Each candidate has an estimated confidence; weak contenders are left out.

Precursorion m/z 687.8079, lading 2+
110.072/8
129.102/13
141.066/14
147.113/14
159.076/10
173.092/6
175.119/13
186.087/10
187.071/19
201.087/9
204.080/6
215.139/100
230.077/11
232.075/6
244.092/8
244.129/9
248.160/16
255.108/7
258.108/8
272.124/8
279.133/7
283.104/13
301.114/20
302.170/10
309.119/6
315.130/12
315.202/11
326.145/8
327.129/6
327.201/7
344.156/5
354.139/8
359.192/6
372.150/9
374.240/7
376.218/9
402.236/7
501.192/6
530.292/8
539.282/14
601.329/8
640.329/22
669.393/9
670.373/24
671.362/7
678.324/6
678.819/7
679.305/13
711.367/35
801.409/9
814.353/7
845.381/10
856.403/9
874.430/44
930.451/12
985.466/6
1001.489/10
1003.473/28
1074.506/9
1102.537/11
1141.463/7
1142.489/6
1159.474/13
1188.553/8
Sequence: ADGGAEYATYQTK
Confidence: probable, 90%
Modified residues: none | Formula: C59H87N15O23 | Calculated mass: 1373.6099 Da | Error: -6.3 ppm | Bonds covered: 11 of 12 | Observed mass: 1373.601 Da | Residues whose order the peaks leave open: A1-D2
Marked peaks:
129.102 y_1-H2O
147.113 y_1
159.076 a_2
173.092 int. AT
186.087 int. GGA
187.071 b_2
201.087 int. AE
230.077 int. DGG
244.092 b_3
248.160 y_2
258.108 int. GAE
283.104 b_4-H2O
301.114 b_4
315.130 int. GGAE
344.156 a_5
354.139 b_5-H2O
359.192 y_3-NH3
372.150 b_5
376.218 y_3
501.192 b_6
539.282 y_4
640.329 y_5
679.305 prec-NH3++
711.367 y_6
874.430 y_7
985.466 y_8-H2O
1003.473 y_8
1074.506 y_9
1188.553 y_11

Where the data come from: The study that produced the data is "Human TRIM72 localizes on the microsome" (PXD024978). The sample was taken from Homo sapiens. The sample: strain: HEK293T; material: TRIM72-bound microvesicle fraction (size exclusion chromatography); genotype: overexpression of 2xStrep-tagged human TRIM72; time: 48 h after transfection; extract: streptactin affinity purification and size exclusion fraction, FASP digest. Enzyme used for proteolysis: trypsin. Fragmentation was carried out by HCD, with Q Exactive as the instrument.